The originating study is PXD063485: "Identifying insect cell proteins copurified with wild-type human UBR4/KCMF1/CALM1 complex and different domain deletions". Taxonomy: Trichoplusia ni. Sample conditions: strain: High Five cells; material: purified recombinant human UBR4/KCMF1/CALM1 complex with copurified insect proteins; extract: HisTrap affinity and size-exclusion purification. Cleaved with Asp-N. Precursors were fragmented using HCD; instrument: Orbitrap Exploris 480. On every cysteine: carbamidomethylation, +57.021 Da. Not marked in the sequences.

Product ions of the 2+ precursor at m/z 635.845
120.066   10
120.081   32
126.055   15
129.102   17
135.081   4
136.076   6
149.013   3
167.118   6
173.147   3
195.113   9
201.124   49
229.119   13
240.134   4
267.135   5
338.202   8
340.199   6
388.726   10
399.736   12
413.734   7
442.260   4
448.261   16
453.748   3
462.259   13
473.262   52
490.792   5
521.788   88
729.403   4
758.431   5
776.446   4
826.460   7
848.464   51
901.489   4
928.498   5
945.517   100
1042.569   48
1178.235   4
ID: DLPPPRLNTFT
Est. probability: 98%
Molecular formula: C58H91N15O17
Calculated mass: 1269.6717 Da
Backbone bonds with an ion: 5 of 10
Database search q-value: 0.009
Protein: La-related protein 1-like (LOC113508673, A0A7E5X2W4)
Protein's organism: Trichoplusia ni
Stretches of unproven order: D1-L2, P5-T9
Ion assignments:
120.066   10 <y(1)>
120.081   32 <imm F>
126.055   15 <unknown>
129.102   17 <unknown>
135.081   4 <unknown>
136.076   6 <unknown>
149.013   3 <unknown>
167.118   6 <int. PP-CO>
173.147   3 <unknown>
195.113   9 <int. PP>
201.124   49 <a(2)>
229.119   13 <b(2)>
240.134   4 <unknown>
267.135   5 <y(2)>
338.202   8 <unknown>
340.199   6 <unknown>
388.726   10 <unknown>
399.736   12 <unknown>
413.734   7 <unknown>
442.260   4 <unknown>
448.261   16 <unknown>
453.748   3 <unknown>
462.259   13 <unknown>
473.262   52 <y(8)++>
490.792   5 <unknown>
521.788   88 <y(9)++>
729.403   4 <int. PRLNTF>
758.431   5 <unknown>
776.446   4 <unknown>
826.460   7 <unknown>
848.464   51 <y(7)>
901.489   4 <unknown>
928.498   5 <y(8)-NH3>
945.517   100 <y(8)>
1042.569   48 <y(9)>
1178.235   4 <unknown>